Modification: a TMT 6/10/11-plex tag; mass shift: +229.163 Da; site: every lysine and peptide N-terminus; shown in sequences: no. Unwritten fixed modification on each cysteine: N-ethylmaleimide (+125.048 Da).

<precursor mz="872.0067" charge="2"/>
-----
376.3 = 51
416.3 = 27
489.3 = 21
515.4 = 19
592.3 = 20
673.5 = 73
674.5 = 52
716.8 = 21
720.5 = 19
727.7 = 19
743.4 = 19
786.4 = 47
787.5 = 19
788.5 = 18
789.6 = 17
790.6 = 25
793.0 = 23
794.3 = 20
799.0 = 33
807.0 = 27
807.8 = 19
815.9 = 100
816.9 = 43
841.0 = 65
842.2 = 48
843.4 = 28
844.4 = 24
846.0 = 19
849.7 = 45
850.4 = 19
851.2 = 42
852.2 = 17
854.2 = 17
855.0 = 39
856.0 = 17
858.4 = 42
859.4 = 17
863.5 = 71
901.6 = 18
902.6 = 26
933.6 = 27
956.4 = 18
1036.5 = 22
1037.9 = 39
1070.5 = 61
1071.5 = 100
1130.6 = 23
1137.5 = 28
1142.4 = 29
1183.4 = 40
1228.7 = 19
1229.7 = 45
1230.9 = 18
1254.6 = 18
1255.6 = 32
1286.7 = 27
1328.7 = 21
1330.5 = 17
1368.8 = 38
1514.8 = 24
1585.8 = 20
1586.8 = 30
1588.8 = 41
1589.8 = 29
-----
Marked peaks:
376.3: y1
489.3: y2
673.5: y4
901.6: y6
1228.7: y9
515.4: b2
743.4: b4
1070.5: b7
1254.6: b9
Sequence: CGPMVLDALIK, 99%
Mods: only the fixed ones
Mass error: +6.4 ppm
Matched intensity: 15%
Backbone bonds with an ion: 6 of 10
Taxon: Mus musculus

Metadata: The sample derives from Mus musculus. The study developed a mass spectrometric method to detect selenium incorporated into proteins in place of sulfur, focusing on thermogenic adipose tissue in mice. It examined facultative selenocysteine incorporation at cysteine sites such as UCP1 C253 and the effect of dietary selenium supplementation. Peptides were generated by digestion with trypsin. MS/MS on LTQ Orbitrap Velos, fragmentation by CID. Expect fragment mass errors of up to 0.5 m/z.